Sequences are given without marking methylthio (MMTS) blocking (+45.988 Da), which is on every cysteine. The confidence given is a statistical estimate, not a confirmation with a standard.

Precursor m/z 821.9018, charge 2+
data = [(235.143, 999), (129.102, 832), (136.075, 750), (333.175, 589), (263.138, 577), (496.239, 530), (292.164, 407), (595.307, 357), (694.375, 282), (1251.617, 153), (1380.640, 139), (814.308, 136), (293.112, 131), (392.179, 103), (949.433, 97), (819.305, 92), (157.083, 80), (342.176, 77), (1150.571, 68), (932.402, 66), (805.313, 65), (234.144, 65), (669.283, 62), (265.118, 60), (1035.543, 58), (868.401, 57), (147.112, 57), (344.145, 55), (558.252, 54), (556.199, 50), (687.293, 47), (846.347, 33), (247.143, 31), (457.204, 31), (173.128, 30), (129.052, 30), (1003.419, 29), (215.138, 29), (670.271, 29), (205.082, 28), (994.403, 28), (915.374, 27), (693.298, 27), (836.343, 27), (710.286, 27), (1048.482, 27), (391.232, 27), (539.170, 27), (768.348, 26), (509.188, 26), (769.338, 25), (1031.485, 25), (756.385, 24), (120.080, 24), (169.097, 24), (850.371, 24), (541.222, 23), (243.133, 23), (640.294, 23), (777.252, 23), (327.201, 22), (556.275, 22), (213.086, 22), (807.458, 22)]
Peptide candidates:
- VYETDNNIVVYKGE (99%)
Monoisotopic mass: 1641.7886 Da; Precursor mass error: +0.3 ppm; Backbone bonds with an ion: 10 of 13; Species: Homo sapiens; Observed mass: 1641.789 Da; Stretches of unproven order: V1-Y2, G13-E14
Assigned peaks: 205.082 y2+; 333.175 y3+; 496.239 y4+; 595.307 y5+; 694.375 y6+; 807.458 y7+; 1035.543 y9+; 1150.571 y10+; 1251.617 y11+; 263.138 b2+; 392.179 b3+; 836.343 b7+; 1048.482 b9+; 932.402 b8-NH3+; 235.143 a2+; 265.118 int. YE-CO; 292.164 int. YK; 293.112 int. YE; 327.201 int. NIV; 342.176 int. NNI; 391.232 int. VYK; 457.204 int. DNNI; 509.188 int. YETD; 136.075 imm. Y

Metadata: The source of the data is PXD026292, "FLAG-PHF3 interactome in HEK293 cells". The sample comes from Homo sapiens. Conditions of this sample: strain: HEK293T; material: cells (anti-FLAG immunoprecipitate); time: 48 h after transfection; extract: glycine eluate, trypsin digest. The proteins underwent trypsin digestion. Acquisition details: instrument Q Exactive, fragmentation HCD.